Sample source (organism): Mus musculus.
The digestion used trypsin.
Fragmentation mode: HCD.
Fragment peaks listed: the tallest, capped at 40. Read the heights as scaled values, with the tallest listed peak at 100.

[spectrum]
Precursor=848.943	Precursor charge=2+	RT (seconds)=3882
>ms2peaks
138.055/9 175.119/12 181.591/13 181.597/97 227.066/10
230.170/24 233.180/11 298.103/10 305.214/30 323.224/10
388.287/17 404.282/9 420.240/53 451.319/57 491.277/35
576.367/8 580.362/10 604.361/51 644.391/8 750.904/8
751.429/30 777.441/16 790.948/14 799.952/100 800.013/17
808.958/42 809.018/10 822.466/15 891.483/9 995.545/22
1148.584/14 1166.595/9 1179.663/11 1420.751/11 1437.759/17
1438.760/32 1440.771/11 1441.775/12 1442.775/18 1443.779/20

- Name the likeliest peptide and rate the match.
  [TMTpro]-DALFAS[Phospho]QEK[TMTpro] (confidence 99%)

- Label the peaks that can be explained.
  cleaved tag at 305.214; b1 at 420.240; y1 at 451.319; b2 at 491.277; a3 at 576.367; y2 at 580.362; b3 at 604.361; b4 at 751.429; y4-H3PO4 at 777.441; p-H3PO4(2+) at 799.952; b5 at 822.466; b6-H3PO4 at 891.483; y6-H3PO4 at 995.545; b8-H3PO4 at 1148.584; y8-H3PO4 at 1179.663

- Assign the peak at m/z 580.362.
  mz=580.362; ion=y2; description=the last 2 residues (EK), charge 1+